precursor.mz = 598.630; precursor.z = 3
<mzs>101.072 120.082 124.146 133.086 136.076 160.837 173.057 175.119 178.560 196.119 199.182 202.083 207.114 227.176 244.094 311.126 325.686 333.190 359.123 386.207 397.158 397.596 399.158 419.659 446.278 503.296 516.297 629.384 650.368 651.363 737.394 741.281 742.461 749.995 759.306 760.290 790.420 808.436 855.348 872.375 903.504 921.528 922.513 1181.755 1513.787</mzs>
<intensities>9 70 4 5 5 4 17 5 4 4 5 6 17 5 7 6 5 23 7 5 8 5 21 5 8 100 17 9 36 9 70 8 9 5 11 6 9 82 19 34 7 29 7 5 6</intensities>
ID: GDADQASNILASFGLSAR with an M+1 precursor - 0.65; GDADQASN[Deamidated]ILASFGLSAR - 0.20
Protein match: Matrin-3 (MATR3, P43243)
Location: 103-120
Observed mass: 1792.868 Da (M+1 peak)
Peaks accounted for (top candidate): 101.072 imm Q; 120.082 imm F; 173.057 b2+; 175.119 y1+; 199.182 int. IL-CO; 202.083 int. SN; 227.176 int. IL; 244.094 b3+; 325.686 y6++; 333.190 y3+; 359.123 b4+; 386.207 int. ASNI; 446.278 y4+; 503.296 y5+; 650.368 y6+; 737.394 y7+; 741.281 b8-H2O+; 759.306 b8+; 790.420 y8-H2O+; 808.436 y8+; 855.348 b9-NH3+; 872.375 b9+; 903.504 y9-H2O+; 921.528 y9+

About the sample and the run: Sample: Homo sapiens. Sample conditions: strain: HMEC; material: cell line. The digesting enzyme was trypsin. Fragmentation type: HCD.